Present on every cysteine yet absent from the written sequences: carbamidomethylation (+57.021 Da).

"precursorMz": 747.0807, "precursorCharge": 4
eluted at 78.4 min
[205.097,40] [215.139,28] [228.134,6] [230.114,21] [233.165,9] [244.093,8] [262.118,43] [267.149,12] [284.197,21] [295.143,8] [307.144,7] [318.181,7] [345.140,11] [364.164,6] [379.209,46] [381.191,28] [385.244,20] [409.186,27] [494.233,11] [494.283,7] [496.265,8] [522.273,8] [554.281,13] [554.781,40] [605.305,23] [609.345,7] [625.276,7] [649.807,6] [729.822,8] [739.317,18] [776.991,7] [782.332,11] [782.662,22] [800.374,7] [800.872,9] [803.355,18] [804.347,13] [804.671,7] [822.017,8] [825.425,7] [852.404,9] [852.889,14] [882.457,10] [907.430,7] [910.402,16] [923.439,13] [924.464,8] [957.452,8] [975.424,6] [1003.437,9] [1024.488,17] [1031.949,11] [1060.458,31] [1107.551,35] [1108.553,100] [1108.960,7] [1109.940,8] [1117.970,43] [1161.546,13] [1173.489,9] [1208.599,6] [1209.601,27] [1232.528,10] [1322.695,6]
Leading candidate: GFGFITQDGGGEDVFCHHTAINMDGFR
Confidence: likely, 65%
Other possibilities: GFGFLTQDGGGEDVFCHHTAINMDGFR - unlikely, 30%
I/L variants: identical fragment masses.
Neutral mass: 2984.294 Da
Ions assigned (top candidate):
379.209	y3
494.233	y4
625.276	y5
739.317	y6
852.404	y7
1024.488	y9
1161.546	y10
649.807	y11^2
729.822	y12^2
803.355	y13^2
852.889	y14^2
910.402	y15^2
1003.437	y17^2
1060.458	y19^2
1117.970	y20^2
1232.528	y22^2
822.017	y22^3
205.097	b2
262.118	b3
409.186	b4
522.273	b5
1108.960	y20-H2O^2
1173.489	y21-NH3^2
605.305	b6-H2O
381.191	a4
215.139	int. IT
228.134	int. IN
230.114	int. TQ
244.093	int. QD
318.181	int. GFI
345.140	int. TQD

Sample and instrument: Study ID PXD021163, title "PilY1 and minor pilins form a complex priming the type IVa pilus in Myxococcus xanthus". The material is from Myxococcus xanthus DK 1622. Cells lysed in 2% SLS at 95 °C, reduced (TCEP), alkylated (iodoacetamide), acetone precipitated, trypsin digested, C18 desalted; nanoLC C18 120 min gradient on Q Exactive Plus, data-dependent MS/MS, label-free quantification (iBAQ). Sample conditions: strain: DK1622 derivative. Digestion was done with trypsin.